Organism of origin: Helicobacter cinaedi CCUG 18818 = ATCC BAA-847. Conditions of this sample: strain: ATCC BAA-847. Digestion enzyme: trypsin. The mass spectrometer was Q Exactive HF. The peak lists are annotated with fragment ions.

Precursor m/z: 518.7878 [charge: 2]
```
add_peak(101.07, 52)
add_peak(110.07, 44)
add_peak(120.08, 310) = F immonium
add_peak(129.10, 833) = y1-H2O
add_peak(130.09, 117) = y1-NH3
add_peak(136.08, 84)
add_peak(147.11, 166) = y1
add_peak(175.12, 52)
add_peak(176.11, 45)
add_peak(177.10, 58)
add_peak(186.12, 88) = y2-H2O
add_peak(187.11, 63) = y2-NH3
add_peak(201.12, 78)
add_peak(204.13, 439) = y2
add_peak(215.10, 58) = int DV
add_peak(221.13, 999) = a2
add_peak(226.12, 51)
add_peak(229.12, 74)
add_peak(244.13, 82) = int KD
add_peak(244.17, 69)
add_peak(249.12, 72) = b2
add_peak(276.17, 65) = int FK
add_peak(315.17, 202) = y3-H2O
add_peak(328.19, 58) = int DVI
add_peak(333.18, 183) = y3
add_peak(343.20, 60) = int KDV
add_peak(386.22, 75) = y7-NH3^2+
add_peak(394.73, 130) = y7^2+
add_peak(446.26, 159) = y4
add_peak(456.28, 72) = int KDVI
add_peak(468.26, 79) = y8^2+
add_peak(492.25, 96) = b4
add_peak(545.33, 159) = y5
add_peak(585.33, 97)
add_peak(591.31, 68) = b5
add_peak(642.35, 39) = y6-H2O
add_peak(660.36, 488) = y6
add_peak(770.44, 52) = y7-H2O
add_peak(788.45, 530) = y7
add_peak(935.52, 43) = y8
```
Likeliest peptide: TFKDVIEGK
Confidence in the match: confident
Monoisotopic mass: 1035.5601 Da | Precursor error: +1.0 ppm | Bonds covered: 8 of 8 | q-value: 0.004 | Precursor neutral mass: 1035.561 Da | Peptide ends: one end was not made by the enzyme | Order not fixed by the main ion series: none